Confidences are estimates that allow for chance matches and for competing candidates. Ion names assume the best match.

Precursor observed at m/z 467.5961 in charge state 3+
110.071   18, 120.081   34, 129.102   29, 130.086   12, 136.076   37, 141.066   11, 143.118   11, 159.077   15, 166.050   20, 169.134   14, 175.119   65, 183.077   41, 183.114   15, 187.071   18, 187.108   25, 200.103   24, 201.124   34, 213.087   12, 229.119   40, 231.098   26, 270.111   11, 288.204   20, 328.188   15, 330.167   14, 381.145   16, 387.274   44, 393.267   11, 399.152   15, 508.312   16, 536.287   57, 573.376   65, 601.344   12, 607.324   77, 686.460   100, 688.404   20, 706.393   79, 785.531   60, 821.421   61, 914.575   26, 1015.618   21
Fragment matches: 175.119 (y1 +R) | 288.204 (y2 +I) | 387.274 (y3 +V) | 573.376 (y4 +K[Carboxymethyl]) | 686.460 (y5 +L) | 785.531 (y6 +V) | 393.267 (y6^2) | 914.575 (y7 +E) | 1015.618 (y8 +T) | 508.312 (y8^2) | 601.344 (y10^2 +GE) | 200.103 (b2 +AQ) | 183.077 (b2-17) | 159.077 (internal-GE-28) | 187.071 (internal-GE) | 201.124 (internal-EV-28) | 213.087 (internal-ET-18) | 229.119 (internal-EV) | 231.098 (internal-ET) | 330.167 (internal-TEV)
Interpretation: AQGETEVLK[Carboxymethyl]VIR (75%)
Neutral mass: 1399.766 Da

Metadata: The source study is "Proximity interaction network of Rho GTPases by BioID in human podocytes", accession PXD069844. Sample from Homo sapiens. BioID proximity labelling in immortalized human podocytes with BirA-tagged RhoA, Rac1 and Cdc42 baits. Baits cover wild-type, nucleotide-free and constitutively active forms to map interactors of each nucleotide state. Sample details: material: immortalized podocytes, streptavidin pulldown; treatment: BioID bait Cdc42; genotype: wild type. Proteolysis was carried out with trypsin. Instrument for these spectra: Orbitrap Fusion.